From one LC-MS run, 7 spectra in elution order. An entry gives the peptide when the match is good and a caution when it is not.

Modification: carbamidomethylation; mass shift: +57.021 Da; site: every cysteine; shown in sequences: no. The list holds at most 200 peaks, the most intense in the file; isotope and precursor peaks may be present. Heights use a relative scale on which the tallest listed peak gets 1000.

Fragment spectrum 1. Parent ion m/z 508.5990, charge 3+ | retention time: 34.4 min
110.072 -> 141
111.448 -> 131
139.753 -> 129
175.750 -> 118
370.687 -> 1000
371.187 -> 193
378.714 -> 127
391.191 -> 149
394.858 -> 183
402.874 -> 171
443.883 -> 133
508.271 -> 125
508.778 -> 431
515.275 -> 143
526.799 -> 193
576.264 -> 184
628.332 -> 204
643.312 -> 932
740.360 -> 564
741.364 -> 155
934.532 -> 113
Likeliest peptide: unassigned

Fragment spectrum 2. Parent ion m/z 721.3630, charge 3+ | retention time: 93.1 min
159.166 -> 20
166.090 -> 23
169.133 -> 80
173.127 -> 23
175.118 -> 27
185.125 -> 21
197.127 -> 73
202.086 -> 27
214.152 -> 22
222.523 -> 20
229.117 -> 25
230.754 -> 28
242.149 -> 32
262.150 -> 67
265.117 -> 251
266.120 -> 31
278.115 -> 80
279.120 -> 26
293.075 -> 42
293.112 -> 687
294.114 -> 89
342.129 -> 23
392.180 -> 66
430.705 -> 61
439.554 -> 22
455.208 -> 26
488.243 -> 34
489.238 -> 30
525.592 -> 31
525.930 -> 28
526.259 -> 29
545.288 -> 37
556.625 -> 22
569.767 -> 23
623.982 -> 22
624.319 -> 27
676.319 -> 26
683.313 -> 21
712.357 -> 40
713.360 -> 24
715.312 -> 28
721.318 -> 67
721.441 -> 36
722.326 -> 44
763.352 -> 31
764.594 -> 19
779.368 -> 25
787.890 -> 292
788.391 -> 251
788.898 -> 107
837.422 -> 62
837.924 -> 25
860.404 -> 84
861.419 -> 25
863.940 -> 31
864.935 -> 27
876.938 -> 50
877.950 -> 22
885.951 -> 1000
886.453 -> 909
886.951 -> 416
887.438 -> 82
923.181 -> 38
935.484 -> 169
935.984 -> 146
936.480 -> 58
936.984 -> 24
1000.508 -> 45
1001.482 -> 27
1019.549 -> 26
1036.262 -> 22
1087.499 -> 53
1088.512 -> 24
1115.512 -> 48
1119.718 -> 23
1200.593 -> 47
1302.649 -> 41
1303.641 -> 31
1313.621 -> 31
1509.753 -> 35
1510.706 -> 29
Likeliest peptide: unassigned

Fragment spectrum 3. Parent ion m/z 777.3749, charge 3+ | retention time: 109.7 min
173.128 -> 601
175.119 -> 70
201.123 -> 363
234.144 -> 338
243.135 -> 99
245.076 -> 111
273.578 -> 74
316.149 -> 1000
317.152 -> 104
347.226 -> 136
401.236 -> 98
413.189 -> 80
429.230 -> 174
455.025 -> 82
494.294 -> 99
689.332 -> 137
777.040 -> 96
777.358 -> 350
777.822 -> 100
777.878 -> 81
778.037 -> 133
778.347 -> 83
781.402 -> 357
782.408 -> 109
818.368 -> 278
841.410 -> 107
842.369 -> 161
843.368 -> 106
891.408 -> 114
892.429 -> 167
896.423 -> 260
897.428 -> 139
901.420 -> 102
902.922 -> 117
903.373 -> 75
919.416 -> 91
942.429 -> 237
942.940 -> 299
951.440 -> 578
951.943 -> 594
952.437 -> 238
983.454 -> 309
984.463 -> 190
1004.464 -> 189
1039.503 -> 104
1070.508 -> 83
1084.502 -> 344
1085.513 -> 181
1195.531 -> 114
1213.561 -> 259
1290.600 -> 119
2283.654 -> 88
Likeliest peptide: SIDLPPSMYLETSDGTEFISK (99%)
Calculated mass: 2329.1035 Da
Bonds covered: 14 of 20
Order taken from the database: S1-I2, P6-M8, G15-E17, S20-K21
Peak identities: 234.144 (y2); 347.226 (y3); 494.294 (y4); 781.402 (y7); 896.423 (y8); 983.454 (y9); 1084.502 (y10); 1213.561 (y11); 902.922 (y16^2+); 951.440 (y17^2+); 201.123 (b2); 316.149 (b3); 429.230 (b4); 841.410 (b8); 1004.464 (b9); 1195.531 (y11-H2O); 942.429 (y17-H2O^2+); 942.940 (y17-NH3^2+); 173.128 (a2); 401.236 (a4); 689.332 (int PPSMYL); 317.152 (b3 isotope); 782.408 (y7 isotope); 897.428 (y8 isotope); 951.943 (y17^2+ isotope); 952.437 (y17^2+ 2nd isotope); 984.463 (y9 isotope); 1085.513 (y10 isotope)

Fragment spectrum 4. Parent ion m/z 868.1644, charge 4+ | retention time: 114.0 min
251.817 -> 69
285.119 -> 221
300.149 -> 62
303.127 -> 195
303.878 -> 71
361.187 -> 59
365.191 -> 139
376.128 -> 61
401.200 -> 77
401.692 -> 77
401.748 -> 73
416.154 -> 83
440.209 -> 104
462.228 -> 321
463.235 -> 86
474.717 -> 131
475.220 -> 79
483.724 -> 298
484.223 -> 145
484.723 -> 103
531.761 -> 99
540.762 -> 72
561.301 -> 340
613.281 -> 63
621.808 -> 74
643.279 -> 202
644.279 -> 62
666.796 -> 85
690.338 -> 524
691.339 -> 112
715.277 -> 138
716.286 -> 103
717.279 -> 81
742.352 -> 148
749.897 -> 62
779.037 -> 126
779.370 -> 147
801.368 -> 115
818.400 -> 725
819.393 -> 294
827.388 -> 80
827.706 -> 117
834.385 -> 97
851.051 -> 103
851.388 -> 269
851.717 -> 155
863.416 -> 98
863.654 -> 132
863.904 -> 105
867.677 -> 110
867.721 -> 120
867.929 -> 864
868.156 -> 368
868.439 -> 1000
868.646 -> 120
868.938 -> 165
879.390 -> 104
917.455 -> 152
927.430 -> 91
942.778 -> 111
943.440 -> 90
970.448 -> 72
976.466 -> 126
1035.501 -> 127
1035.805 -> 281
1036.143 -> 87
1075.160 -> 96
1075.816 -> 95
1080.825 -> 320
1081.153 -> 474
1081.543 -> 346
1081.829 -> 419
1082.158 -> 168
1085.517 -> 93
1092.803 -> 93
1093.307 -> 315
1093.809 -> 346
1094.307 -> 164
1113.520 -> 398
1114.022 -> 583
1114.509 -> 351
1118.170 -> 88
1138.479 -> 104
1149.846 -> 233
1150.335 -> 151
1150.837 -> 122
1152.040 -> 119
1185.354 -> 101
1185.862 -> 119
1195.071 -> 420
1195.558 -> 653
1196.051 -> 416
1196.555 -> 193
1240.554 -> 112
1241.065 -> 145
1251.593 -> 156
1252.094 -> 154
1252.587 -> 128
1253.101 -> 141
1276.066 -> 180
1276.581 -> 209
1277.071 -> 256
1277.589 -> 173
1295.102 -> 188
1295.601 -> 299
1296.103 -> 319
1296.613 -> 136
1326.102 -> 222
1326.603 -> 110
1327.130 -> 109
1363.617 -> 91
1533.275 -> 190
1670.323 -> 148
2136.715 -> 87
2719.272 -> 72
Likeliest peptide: VQHYDVHSFYGWSQTRPTYEAVQEVTGER (40%)
Peak identities: 361.187 (y3); 462.228 (y4); 561.301 (y5); 690.338 (y6); 818.400 (y7); 917.455 (y8); 1035.805 (y26^3+); 365.191 (b3); 643.279 (b5); 742.352 (b6); 440.209 (b7^2+); 483.724 (b8^2+); 1113.520 (b9); 927.430 (b23^3+); 970.448 (b24^3+); 801.368 (y7-NH3); 474.717 (b8-H2O^2+); 1085.517 (a9); 863.654 (prec-H2O^4+); 863.904 (prec-NH3^4+); 868.156 (prec^4+); 416.154 (int HYD); 463.235 (y4 isotope); 475.220 (b8-H2O^2+ isotope); 484.223 (b8^2+ isotope); 484.723 (b8^2+ 2nd isotope); 644.279 (b5 isotope); 691.339 (y6 isotope); 1036.143 (y26^3+ isotope)

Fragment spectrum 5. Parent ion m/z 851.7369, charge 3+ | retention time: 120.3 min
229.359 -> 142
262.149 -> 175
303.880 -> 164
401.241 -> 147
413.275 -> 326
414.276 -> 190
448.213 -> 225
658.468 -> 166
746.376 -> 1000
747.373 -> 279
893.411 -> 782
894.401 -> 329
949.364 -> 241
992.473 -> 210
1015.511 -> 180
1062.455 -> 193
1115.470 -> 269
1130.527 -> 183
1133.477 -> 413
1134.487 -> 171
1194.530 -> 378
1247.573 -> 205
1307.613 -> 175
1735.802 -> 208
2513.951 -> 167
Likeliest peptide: STSDSQDLDLAILDSVM(ox)GQLDASR (90%)
Calculated mass: 2552.1912 Da
Bonds covered: 10 of 23
Order taken from the database: S1-D9, D14-S15, G18-L20, D21-A22, S23-R24
Peak identities: 262.149 (y2); 448.213 (y4); 746.376 (y7); 893.411 (y8); 992.473 (y9); 1194.530 (y11); 1307.613 (y12); 949.364 (b9); 1062.455 (b10); 1133.477 (b11); 1015.511 (y10-CH4SO); 1130.527 (y21-H2O^2+); 1115.470 (b11-H2O); 747.373 (y7 isotope); 1134.487 (b11 isotope)

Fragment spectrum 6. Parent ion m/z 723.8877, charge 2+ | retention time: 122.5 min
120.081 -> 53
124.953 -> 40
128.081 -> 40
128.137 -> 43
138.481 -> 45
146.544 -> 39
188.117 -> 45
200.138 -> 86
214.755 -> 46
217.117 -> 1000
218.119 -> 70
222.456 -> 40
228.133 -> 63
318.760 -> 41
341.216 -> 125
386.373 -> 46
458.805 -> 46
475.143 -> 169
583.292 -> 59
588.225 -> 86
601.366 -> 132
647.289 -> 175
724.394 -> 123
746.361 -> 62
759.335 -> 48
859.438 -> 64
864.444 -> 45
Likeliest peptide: NLIIFLGDGMGVPT (75%)
Peak identities: 217.117 (y2); 228.133 (b2); 341.216 (b3); 601.366 (b5); 200.138 (a2); 120.081 (immonium F); 218.119 (y2 isotope)

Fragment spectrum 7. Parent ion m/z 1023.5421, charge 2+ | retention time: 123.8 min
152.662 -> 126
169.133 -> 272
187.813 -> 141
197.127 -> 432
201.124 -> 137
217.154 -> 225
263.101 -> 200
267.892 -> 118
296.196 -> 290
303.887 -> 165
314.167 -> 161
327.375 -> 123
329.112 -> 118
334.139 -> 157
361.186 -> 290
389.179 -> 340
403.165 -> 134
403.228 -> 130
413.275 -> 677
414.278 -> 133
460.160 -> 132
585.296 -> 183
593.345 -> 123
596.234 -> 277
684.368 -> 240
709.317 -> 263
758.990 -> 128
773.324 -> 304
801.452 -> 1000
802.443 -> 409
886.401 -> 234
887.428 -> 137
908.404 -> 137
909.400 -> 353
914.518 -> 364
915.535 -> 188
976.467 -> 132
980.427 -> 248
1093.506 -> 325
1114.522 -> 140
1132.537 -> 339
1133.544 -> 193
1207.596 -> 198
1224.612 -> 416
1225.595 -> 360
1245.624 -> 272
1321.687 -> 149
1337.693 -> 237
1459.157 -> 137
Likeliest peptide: AELSEQDIFVIPAGYPVVV (90%)
Calculated mass: 2045.0721 Da
Bonds covered: 7 of 18
Order taken from the database: A1-L3, S4-D7, F9-V10, P12-Y15, P16-V17
Peak identities: 217.154 (y2); 413.275 (y4); 801.452 (y8); 914.518 (y9); 314.167 (b3); 773.324 (b7); 886.401 (b8); 1132.537 (b10); 1245.624 (b11); 1114.522 (b10-H2O); 296.196 (int PVV); 389.179 (int PAGY); 460.160 (int SEQD); 585.296 (int PAGYPV); 414.278 (y4 isotope); 1133.544 (b10 isotope)

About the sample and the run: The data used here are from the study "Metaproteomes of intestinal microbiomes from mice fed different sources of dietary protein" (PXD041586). Study of how the source of dietary protein changes gut microbiota composition and function in mice, using metaproteomics of fecal samples. Conventional and germ-free C57BL/6J mice were fed a series of defined diets (soy, casein, brown rice, yeast, pea, egg white protein at 20% or 40%) for one week each, with feces collected at the end of each week. Sample conditions: strain: C57BL/6J; material: feces; treatment: 20% casein protein diet. The digesting enzyme was trypsin. Note that the data were acquired on Q Exactive HF with HCD fragmentation.